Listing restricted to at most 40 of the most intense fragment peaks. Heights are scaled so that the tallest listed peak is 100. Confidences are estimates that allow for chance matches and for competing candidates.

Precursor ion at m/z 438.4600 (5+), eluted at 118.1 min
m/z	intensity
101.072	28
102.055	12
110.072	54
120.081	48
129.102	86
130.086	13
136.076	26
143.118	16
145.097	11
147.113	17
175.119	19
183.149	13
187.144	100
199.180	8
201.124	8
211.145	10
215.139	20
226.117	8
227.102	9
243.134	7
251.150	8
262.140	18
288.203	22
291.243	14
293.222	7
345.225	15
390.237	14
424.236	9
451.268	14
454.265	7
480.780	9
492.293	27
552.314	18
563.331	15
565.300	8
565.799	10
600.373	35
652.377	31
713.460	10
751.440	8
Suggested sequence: TLQTAPEKELIHLLPIKDK at M+1 (confidence 0.85)
Matched intensity: 51% | Source protein: Nucleolar complex protein 3 homolog (NOC3L, Q8WTT2) | Protein positions: 140-158 | Protein's organism: Homo sapiens | Residues the ladder does not order: T1-L2, Q3-L13, P15-I16
Peaks accounted for: imm(Q) (101.072), imm(E) (102.055), imm(H) (110.072), y1-H2O (129.102), y1-NH3 (130.086), y1 (147.113), a2 (187.144), b2 (215.139), y2 (262.140), y3 (390.237), PIKD internal (454.265), y5 (600.373), y6 (713.460)

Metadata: The sample is from Homo sapiens. Experimental condition: material: peripheral blood mononuclear cells; treatment: untreated control; extract: nuclear proteins; method: Q Exactive LC-MS/MS. Proteins were cut into peptides with trypsin. These are HCD spectra.